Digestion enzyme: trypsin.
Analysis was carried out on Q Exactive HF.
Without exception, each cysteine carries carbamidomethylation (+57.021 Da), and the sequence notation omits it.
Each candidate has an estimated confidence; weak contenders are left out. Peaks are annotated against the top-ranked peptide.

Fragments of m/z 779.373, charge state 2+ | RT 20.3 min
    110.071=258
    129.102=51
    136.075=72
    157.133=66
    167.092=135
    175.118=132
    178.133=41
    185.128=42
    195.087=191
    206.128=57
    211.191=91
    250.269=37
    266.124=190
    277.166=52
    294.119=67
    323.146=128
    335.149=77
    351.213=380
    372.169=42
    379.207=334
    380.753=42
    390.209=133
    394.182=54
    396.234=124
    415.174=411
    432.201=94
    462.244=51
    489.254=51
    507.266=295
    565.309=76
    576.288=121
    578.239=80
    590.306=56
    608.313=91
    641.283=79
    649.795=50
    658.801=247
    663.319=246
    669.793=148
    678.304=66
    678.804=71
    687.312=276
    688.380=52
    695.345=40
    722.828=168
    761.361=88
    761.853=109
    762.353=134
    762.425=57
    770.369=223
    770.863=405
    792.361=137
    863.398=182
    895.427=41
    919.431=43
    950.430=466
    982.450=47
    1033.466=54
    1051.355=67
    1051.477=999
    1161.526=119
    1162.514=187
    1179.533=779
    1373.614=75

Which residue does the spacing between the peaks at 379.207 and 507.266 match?
It works out to 128.059, which fits glutamine (Q) (residue mass 128.059).

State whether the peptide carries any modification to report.
Nope.

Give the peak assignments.
y1 175.118; y4 390.209; y5 576.288; y6 663.319; y7 792.361; y8 863.398; y8^2 432.201; y9 950.430; y10 1051.477; y11 1179.533; y12^2 658.801; y13 1373.614; y13^2 687.312; y14^2 722.828; b2 185.128; b4 379.207; b5 507.266; b6 608.313; b7 695.345; b9 895.427; b10 982.450; y10-18 1033.466; y11-18 1161.526; y11-17 1162.514; y12-18^2 649.795; y13-18^2 678.304; y13-17^2 678.804; b5-18 489.254; b6-18 590.306; a2 157.133; a4 351.213; precursor-18^2 770.369; precursor-17^2 770.863; internal GH-28 167.092; internal GH 195.087; internal HQ 266.124; internal GHQ 323.146; internal AGHQ 394.182; H immonium 110.071

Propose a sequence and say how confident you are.
LAGHQTSAESWGTGR (0.99)

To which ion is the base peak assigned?
The signal at m/z 1051.477 corresponds to y10, namely the last 10 residues (TSAESWGTGR), charge 1+.